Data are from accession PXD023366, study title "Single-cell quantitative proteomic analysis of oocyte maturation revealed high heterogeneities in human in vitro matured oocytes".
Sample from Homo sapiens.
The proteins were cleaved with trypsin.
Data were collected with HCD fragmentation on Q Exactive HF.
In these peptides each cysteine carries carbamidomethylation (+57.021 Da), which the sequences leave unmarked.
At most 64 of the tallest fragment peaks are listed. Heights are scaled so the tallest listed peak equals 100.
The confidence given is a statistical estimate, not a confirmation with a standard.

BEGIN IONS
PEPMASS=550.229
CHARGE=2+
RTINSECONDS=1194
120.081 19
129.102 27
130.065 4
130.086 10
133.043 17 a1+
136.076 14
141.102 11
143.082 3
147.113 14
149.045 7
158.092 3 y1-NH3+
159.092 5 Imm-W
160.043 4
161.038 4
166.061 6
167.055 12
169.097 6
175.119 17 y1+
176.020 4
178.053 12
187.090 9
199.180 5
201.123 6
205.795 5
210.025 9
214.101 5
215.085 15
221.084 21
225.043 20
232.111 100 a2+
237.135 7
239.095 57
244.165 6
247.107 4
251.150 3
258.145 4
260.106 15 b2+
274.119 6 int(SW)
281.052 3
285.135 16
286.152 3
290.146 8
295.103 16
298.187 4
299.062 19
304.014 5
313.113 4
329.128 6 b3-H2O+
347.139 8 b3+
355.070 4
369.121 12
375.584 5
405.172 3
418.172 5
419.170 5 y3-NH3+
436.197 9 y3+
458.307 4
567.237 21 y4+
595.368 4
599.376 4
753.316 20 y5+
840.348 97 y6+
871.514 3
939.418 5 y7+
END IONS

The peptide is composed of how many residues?
It has 8 residues.

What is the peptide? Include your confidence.
CVSWMCTR, 0.99